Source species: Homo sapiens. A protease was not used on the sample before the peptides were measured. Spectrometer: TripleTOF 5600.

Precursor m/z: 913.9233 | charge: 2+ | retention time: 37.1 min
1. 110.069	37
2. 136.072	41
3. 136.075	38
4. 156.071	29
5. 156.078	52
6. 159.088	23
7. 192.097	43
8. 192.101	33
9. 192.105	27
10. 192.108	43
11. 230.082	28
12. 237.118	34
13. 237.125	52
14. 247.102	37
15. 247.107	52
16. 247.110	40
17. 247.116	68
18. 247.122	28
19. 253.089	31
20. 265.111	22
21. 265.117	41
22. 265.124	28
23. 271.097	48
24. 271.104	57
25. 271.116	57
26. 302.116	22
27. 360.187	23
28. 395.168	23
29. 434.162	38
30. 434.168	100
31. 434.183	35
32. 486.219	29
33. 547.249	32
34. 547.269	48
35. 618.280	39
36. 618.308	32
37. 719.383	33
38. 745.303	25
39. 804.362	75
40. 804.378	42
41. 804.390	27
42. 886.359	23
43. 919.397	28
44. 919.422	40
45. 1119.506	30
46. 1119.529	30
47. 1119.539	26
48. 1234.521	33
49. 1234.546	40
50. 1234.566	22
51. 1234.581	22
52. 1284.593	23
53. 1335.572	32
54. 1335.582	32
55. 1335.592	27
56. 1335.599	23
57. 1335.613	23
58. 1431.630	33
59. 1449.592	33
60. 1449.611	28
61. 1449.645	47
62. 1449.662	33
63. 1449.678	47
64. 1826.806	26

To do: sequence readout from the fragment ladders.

The neutral mass is 1825.832 Da for the 2+ precursor at m/z 913.9233.

The y series is read from the C-terminus and starts from water plus a proton (19.018):
y1 156.078: +137.060 = H
y2 271.104: +115.026 = D
y3 434.168: +163.064 = Y
y4 547.249: +113.081 = L/I
y5 618.280: +71.031 = A
y6 804.362: +186.082 = W
y7 919.397: +115.035 = D
y9 1119.506: +200.109 = tentatively L/I + S, or T + V, order unknown
y10 1234.546: +115.040 = D
y11 1335.582: +101.036 = T
From: last y ion; to: whole peptide (MH+); difference: 491.26 = a gap, not read here

What the steps support is [491.26]TD[200.109]DWALYDH; they leave the rest open. I and L are not distinguished.

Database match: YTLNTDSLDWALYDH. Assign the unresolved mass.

491.26 Da is YTLN, whose residues add up to 491.238.
200.109 Da is SL, whose residues add up to 200.116.
The peptide's calculated mass is 1825.816 Da.

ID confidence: confident
Annotated peaks:
434.17,y3
804.36,y6
271.10,y2
247.11,b2-H2O
237.13,a2
156.08,y1
1449.65,y12
265.12,b2
1234.55,y10
618.28,y5
136.08,immonium Y
110.07,immonium H
1431.63,y12-H2O
547.25,y4
1335.58,y11
253.09,y2-H2O
1119.51,y9
919.40,y7
1826.81,p
360.19,b3-H2O